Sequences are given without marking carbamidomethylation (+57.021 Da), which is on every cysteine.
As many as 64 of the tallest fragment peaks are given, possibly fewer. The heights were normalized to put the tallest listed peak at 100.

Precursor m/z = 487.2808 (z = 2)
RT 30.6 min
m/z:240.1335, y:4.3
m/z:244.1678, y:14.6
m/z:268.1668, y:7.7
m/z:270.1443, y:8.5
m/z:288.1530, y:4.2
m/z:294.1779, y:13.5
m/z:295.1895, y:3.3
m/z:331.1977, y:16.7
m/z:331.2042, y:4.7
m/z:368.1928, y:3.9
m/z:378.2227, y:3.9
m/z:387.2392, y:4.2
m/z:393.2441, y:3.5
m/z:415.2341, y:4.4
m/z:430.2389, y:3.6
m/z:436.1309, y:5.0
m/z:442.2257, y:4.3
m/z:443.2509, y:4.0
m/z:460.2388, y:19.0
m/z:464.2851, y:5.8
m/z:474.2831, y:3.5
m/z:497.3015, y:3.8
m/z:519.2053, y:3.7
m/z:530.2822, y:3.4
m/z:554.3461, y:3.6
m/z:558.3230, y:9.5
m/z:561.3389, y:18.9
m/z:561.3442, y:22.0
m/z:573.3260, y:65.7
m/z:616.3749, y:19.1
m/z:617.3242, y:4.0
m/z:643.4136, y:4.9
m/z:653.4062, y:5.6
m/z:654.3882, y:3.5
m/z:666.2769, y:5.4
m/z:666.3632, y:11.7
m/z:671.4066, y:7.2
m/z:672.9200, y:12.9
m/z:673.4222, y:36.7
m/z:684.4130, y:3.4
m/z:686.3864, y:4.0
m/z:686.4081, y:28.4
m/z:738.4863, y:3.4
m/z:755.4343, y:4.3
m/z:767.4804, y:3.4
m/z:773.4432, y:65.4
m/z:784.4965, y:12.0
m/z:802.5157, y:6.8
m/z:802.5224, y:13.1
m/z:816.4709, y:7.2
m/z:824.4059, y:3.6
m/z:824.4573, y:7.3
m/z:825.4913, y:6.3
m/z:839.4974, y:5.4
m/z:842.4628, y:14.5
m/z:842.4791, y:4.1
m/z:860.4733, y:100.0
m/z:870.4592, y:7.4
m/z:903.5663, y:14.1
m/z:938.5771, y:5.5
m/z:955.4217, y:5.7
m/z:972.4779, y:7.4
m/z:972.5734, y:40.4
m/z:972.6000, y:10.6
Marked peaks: 244.1678: y2; 270.1443: b3-H2O; 288.1530: b3; 331.1977: y3; 378.2227: y7-H2O²⁺; 442.2257: y4-H2O; 443.2509: int(SILE); 460.2388: y4; 573.3260: y5; 686.4081: y6; 755.4343: y7-H2O; 773.4432: y7; 842.4628: y8-H2O; 860.4733: y8
Plausible peptides:
- LSSILESPK | 0.99
Formula: C43H76N10O15
Precursor error: -2.2 ppm
Intensity explained: 46%
Bond coverage: 7 of 8
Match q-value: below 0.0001
Stretches of unproven order: P8-K9

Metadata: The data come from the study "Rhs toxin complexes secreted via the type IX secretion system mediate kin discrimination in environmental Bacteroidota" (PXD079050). The sample under study is from Chryseobacterium nematophagum. Experimental condition: material: culture supernatant (secreted proteins); time: overnight culture; extract: TCA precipitation. The digest was prepared with trypsin. Spectra from timsTOF HT.